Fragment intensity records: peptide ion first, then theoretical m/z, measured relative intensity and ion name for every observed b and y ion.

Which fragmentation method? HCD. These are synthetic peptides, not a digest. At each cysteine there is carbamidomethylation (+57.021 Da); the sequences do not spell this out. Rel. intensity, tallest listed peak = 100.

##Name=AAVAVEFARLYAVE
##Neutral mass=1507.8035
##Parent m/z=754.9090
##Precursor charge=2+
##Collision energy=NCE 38
m/z|I|ion
143.081|27|b2
148.060|34|y1
242.150|100|b3
247.129|24|y2
313.187|54|b4
318.166|2|y3
412.255|6|b5
458.256|4|b9^2
541.298|3|b6
634.338|1|y11^2
688.366|2|b7
750.414|8|y6
821.452|13|y7
915.505|15|b9
968.520|26|y8
1028.589|11|b10
1097.563|36|y9
1191.652|10|b11
1196.631|24|y10
1262.689|12|b12
1267.668|23|y11
1366.737|2|y12
//

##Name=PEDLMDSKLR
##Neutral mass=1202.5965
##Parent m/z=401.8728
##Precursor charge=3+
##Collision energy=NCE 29
m/z|I|ion
175.119|34|y1
208.653|10|y3^2
227.103|18|b2
252.169|100|y4^2
288.203|98|y2
309.682|9|y5^2
342.130|76|b3
375.202|18|y6^2
416.298|34|y3
431.744|16|y7^2
455.214|43|b4
489.258|17|y8^2
503.330|69|y4
553.779|10|y9^2
586.254|5|b5
618.357|100|y5
701.281|10|b6
749.397|69|y6
862.482|10|y7
977.508|4|y8
//

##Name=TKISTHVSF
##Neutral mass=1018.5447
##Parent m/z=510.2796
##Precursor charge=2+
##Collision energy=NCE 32
m/z|I|ion
166.086|32|y1
230.150|86|b2
253.118|62|y2
334.690|40|b6^2
343.234|35|b3
352.187|4|y3
384.224|14|b7^2
427.740|18|b8^2
430.266|4|b4
459.756|21|y8^2
489.246|24|y4
531.314|4|b5
590.293|14|y5
668.373|45|b6
677.325|49|y6
767.441|29|b7
790.409|100|y7
854.473|5|b8
918.504|4|y8
//

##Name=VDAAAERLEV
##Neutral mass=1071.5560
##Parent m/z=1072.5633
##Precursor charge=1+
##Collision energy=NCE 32
m/z|I|ion
215.103|2|b2
286.140|7|b3
357.177|7|b4
428.214|4|b5
516.314|12|y4
557.257|3|b6
645.357|2|y5
713.358|12|b7
787.431|3|y7
858.468|100|y8
955.484|8|b9
973.495|41|y9
//

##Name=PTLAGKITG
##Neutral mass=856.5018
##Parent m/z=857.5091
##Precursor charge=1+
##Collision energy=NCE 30
m/z|I|ion
199.108|10|b2
312.192|27|b3
383.229|37|b4
418.266|15|y4
440.250|18|b5
475.287|19|y5
546.325|14|y6
568.345|100|b6
659.409|6|y7
681.429|84|b7
782.477|30|b8
//